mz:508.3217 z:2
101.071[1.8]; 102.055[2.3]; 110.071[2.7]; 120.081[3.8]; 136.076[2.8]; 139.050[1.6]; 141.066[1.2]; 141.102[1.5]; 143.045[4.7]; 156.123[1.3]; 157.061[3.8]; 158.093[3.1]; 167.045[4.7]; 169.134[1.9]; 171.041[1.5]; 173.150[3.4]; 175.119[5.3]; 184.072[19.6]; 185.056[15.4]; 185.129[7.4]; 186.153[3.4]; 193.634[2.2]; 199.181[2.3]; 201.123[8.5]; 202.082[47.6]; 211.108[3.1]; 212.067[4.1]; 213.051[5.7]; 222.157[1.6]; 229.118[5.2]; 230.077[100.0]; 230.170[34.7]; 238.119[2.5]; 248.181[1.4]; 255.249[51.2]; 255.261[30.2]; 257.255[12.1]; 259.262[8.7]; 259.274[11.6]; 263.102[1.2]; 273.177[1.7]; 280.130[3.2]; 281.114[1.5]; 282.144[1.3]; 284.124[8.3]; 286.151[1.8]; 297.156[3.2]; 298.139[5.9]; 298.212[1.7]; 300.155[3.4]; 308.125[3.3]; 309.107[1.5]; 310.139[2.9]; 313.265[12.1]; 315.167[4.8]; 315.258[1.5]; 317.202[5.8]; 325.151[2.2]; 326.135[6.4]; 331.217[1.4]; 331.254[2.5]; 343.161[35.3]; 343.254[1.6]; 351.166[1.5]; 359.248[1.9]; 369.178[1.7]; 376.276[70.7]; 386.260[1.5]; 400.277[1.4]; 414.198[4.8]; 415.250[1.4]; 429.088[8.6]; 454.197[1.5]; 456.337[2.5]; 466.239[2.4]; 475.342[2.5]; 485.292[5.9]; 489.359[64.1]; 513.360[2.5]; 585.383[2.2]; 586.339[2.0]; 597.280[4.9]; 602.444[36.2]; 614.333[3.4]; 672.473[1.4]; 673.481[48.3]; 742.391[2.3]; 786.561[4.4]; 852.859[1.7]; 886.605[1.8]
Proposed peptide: NDIALIK[+229.1629]
Estimated confidence: unlikely
Alternative assignments: NDIAILK[+229.1629] - unlikely; NDIALLK[+229.1629] - unlikely; NDLALIK[+229.1629] - unlikely
Leucine and isoleucine cannot be told apart here.
Neutral mass: 1014.629 Da
Assignments under the best match:
185.129	int IA
201.123	int DI-CO
202.082	a2
212.067	b2-H2O
213.051	b2-NH3
229.118	int DI
230.077	b2
230.170	tag ion
298.212	int IAL
300.155	int DIA
315.167	a3
325.151	b3-H2O
326.135	b3-NH3
343.161	b3
359.248	y1-NH3
376.276	y1
414.198	b4
489.359	y2
602.444	y3
673.481	y4
786.561	y5

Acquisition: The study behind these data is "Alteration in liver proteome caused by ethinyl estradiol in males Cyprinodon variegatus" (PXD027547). The origin of the sample is Cyprinodon variegatus. The sample: run type: fraction series; material: liver; sex: male; TMT mix: 5 ethinyl estradiol 100 ng/L pools and 5 solvent control (DMSO) pools; time: 7 days exposure. The peptides result from digestion with trypsin. The mass spectrometer used for acquisition was LTQ Orbitrap Elite.